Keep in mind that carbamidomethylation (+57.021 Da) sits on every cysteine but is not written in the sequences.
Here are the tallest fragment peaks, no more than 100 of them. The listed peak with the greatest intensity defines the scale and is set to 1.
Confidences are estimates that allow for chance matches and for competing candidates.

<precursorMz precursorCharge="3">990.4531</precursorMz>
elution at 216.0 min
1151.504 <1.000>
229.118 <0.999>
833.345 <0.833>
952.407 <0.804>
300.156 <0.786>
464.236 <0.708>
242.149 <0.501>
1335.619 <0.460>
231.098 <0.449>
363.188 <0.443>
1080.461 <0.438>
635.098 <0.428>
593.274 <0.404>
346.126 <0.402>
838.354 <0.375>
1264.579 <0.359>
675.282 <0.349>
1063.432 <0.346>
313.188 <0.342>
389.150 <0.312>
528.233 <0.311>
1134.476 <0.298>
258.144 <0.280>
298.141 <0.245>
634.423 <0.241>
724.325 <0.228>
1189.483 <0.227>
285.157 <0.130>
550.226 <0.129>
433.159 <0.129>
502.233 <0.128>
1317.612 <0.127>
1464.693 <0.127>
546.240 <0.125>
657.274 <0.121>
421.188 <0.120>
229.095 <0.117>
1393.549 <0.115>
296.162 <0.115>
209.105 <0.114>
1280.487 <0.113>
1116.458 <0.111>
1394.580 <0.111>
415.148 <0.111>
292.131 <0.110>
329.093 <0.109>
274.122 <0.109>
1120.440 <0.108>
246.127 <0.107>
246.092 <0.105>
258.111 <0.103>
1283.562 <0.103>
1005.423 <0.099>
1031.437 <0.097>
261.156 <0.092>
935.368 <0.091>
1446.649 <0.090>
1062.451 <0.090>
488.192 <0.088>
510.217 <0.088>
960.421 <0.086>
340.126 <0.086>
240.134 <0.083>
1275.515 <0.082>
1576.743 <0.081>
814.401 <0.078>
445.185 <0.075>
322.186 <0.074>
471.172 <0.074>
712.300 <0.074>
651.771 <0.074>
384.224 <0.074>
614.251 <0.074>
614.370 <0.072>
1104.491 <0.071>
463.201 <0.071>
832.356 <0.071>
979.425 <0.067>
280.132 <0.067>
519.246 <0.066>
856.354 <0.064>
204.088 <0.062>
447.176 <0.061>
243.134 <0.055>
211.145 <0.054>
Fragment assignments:
* 1151.50 = y10
* 229.12 = LD internal
* 952.41 = y8
* 300.16 = LEG internal
* 464.24 = y4
* 242.15 = LQ internal
* 1335.62 = y12
* 231.10 = b2
* 363.19 = y3
* 1080.46 = y9
* 593.27 = y5
* 346.13 = b3
* 838.35 = y7
* 1264.58 = y11
* 675.28 = b6
* 1063.43 = y9-NH3
* 313.19 = LQA internal
* 389.15 = CLD internal
* 528.23 = b5-H2O
* 1134.48 = y10-NH3
* 258.14 = y2-H2O
* 724.33 = y6
* 433.16 = b4
* 502.23 = LDCL internal
* 1317.61 = y12-H2O
* 546.24 = b5
* 657.27 = b6-H2O
* 229.10 = NN internal
* 1393.55 = b12
* 1280.49 = b11
* 415.15 = b4-H2O
* 274.12 = CL internal
* 1120.44 = b10
* 246.13 = CL-CO internal
* 246.09 = NM internal
* 1005.42 = b9
* 935.37 = y8-NH3
* 1446.65 = y13-NH3
* 1062.45 = y9-H2O
* 488.19 = QNNM internal
* 1576.74 = y14
* 384.22 = QALA internal
* 447.18 = ETSE internal
* 243.13 = LE internal
Sequence: TEDSLEGCLDCLLQALAQNNMETSEK
P(correct): 99%
Modifications: only the fixed ones | Chemical formula: C119H197N33O49S3 | Calculated monoisotopic mass: 2968.3100 Da | Explained intensity: 71% | Protein: Rap1 GTPase-GDP dissociation stimulator 1 (RAP1GDS1, A0ABI7Y9G1) | Position in protein: 19-44 | Order taken from the database: T1-E2, G7-L9, L13-Q14, S24-K26

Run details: Organism: Felis catus. Conditions of this sample: material: brain tissue; health: healthy. Digestion enzyme: trypsin. Data were collected with HCD fragmentation on Q Exactive HF.